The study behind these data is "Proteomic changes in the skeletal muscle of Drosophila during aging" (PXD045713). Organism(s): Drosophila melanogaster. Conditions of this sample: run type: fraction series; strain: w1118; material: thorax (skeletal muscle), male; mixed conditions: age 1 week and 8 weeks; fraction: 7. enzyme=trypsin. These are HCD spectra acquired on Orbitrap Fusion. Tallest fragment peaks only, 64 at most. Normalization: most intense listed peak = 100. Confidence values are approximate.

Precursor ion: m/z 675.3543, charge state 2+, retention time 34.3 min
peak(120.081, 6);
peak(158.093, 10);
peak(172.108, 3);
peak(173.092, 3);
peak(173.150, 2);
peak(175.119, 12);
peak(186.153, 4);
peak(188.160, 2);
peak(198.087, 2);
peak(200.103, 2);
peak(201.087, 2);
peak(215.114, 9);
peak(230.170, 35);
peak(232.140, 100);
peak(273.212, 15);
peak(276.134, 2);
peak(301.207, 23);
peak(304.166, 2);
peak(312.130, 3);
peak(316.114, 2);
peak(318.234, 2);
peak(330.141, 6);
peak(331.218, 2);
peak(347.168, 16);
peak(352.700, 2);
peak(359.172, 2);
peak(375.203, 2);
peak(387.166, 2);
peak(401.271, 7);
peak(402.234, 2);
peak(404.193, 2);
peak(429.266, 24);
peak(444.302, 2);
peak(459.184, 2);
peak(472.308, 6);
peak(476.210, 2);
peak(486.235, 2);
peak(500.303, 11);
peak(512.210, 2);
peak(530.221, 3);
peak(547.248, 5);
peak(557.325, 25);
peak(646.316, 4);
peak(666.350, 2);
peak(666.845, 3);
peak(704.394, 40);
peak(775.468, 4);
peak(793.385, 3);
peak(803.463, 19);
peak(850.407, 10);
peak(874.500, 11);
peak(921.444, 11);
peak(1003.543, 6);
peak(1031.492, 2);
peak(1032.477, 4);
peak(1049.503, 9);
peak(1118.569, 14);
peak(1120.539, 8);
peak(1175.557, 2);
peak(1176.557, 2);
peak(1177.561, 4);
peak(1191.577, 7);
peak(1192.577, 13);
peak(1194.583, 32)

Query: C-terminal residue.
R = arginine.

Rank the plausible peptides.
#1 (+229.16)-AQAGFVAEDGR: 99%

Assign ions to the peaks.
120.08: immonium F, 158.09: y1-NH3, 172.11: internal QA-CO, 173.09: internal AE-CO, 175.12: y1, 200.10: internal QA, 201.09: internal AE, 215.11: y2-NH3, 230.17: tag ion, 232.14: y2, 273.21: a1, 276.13: internal AGF, 301.21: b1, 304.17: internal GFV, 316.11: internal AED, 330.14: y3-NH3, 347.17: y3, 375.20: internal AGFV, 401.27: a2, 404.19: internal QAGF, 429.27: b2, 459.18: y4-NH3, 472.31: a3, 476.21: y4, 500.30: b3, 530.22: y5-NH3, 547.25: y5, 557.33: b4, 646.32: y6, 666.35: p-H2O^2, 666.85: p-NH3^2, 704.39: b5, 775.47: a6, 793.39: y7, 803.46: b6, 850.41: y8, 874.50: b7, 921.44: y9, 1003.54: b8, 1031.49: y10-H2O, 1032.48: y10-NH3, 1049.50: y10, 1118.57: b9